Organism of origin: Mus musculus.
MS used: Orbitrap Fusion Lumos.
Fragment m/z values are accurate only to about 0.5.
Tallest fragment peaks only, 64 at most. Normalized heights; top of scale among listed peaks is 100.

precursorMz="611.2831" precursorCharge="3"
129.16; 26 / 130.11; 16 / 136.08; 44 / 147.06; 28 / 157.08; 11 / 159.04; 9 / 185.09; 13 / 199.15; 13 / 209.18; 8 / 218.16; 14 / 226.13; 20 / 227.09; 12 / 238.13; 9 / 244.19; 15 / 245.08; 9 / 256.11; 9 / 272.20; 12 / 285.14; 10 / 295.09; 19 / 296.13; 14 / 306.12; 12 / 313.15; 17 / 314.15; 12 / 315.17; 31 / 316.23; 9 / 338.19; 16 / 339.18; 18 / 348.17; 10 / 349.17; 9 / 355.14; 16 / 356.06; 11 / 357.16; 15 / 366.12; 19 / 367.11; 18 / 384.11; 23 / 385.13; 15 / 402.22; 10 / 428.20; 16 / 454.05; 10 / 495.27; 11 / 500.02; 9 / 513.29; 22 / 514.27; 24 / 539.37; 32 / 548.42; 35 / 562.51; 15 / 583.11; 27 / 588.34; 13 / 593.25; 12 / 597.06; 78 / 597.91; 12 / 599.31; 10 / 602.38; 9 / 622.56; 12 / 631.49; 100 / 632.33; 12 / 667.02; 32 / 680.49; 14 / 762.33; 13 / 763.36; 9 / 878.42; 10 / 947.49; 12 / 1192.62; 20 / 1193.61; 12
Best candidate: ENSAAPS(ph)PGRPQSASPAK (leaning); ENSAAPSPGRPQSAS(ph)PAK (doubtful)
Positional isomers that this scan does not fully resolve.
Protein match: Paralemmin-1 (Palm, Q9Z0P4)
Location: 110-127
Taxon: Mus musculus
Fragment matches under the best match:
- y1, 147.06
- y2, 218.16
- y3, 315.17
- y10++, 500.02
- y11++, 548.42
- y11+++, 366.12
- b2, 244.19
- y11-H2O++, 539.37
- y12-H3PO4++, 583.11
- b2-H2O, 226.13
- b3-H2O, 313.15
- b4-H2O or y4-H2O, 384.11
- y4 or b4, 402.22
- b13-H3PO4++ or y13-H3PO4++, 631.49
- b14-H3PO4++ or y14-H3PO4++, 667.02
- y13++ or b13++, 680.49